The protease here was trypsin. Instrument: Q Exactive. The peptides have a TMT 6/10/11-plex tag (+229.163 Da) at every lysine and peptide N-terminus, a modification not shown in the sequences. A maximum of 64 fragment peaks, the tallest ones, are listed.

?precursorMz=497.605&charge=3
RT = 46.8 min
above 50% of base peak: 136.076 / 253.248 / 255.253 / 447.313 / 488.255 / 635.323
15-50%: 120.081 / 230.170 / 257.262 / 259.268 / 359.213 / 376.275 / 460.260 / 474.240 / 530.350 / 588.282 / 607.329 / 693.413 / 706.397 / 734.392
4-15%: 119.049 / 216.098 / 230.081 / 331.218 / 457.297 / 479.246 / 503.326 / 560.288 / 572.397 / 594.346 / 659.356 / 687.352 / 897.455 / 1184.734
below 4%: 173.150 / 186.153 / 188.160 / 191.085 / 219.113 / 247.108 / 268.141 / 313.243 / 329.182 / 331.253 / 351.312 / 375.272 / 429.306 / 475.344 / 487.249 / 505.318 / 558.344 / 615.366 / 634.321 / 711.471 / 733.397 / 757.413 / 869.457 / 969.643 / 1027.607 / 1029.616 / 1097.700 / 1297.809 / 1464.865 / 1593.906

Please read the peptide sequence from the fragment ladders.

The neutral mass of the precursor (m/z 497.605, 3+) is 1489.793 Da.

In the y series, reading runs from the C-terminus and begins at water plus a proton (19.018):
y1 376.275: +357.257 = K(+229.16)
y2 447.313: +71.038 = A
y3 594.346: +147.033 = M(+15.99)
y4 757.413: +163.067 = Y
Step from the final y ion to the whole peptide (MH+): 733.39 = a gap, not read here

b ladder (N-terminus first), start = proton (1.007):
b1 359.213: +358.206 = E with the terminal +229.16
b2 488.255: +129.042 = E
b3 635.323: +147.068 = F
b4 734.392: +99.069 = V
b5 897.455: +163.063 = Y
Difference between MH+ less water and the last b ion: 575.33 = a gap, not read here

The matched peptide is EEFVYM(ox)AK, calculated mass 1489.789 Da.

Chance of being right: 99%
Peak labels: 120.08 [imm(F)], 136.08 [imm(Y)], 230.17 [whole tag], 331.22 [a1], 359.21 [b1], 376.28 [y1], 429.31 [y2-H2O], 447.31 [y2], 460.26 [a2], 488.26 [b2], 530.35 [y3-CH4SO], 594.35 [y3], 607.33 [a3], 635.32 [b3], 693.41 [y4-CH4SO], 706.40 [a4], 734.39 [b4], 757.41 [y4], 869.46 [a5], 897.46 [b5]
Probable second peptide in the scan: EDNVISQIQRPVK (4+), giving 474.24 [b2], 475.34 [y2], 572.40 [y3], 588.28 [b3], 687.35 [b4], 969.64 [y6], 1097.70 [y7], 1184.73 [y8], 1297.81 [y9]